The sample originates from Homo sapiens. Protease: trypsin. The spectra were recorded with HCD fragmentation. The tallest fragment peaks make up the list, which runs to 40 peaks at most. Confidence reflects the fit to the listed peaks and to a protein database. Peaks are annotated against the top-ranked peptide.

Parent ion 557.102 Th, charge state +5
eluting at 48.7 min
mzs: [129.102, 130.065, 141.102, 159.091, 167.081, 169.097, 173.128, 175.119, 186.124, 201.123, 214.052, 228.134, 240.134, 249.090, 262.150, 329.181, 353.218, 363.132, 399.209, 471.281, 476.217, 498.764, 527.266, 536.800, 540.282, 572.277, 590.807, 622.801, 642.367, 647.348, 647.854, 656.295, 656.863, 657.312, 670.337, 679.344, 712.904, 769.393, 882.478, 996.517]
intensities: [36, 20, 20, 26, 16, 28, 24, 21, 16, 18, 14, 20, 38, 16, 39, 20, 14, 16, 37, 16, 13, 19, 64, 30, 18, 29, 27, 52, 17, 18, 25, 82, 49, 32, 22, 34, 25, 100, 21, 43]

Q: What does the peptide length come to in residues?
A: Its length is 24 residues.

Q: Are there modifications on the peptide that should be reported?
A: Yes, modified as follows: oxidation on M16.

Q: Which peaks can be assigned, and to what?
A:
y1: 175.119
y2: 262.150
y3: 399.209
y4: 527.266
y6: 769.393
y7: 882.478
y8: 996.517
y8 2+: 498.764
y9 2+: 572.277
y10 2+: 622.801
y11 2+: 679.344
b2: 186.124
b8 2+: 471.281
b9 2+: 536.800
b13 2+: 712.904
y9-CH4SO 2+: 540.282
y10-CH4SO 2+: 590.807
y11-CH4SO 2+: 647.348
y11-H2O 2+: 670.337
b2-NH3: 169.097
b12-NH3 2+: 647.854
int. TV-CO: 173.128
int. TV: 201.123
int. VQ: 228.134
int. PAA: 240.134
int. TM[Oxidation]: 249.090
int. TVQ: 329.181
int. PAAI: 353.218
int. TM[Oxidation]N: 363.132
int. LTM[Oxidation]N: 476.217
imm W: 159.091

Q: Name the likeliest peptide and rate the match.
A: GKKLWTVQMPAAILTM[Oxidation]NLLEQHSR
Reliability: 0.99

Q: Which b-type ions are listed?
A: b2, b8, b9 and b13.

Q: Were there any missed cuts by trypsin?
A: Missed after K2 and K3; count 2.

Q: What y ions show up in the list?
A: y1, y2, y3, y4, y6, y7, y8, y9, y10 and y11.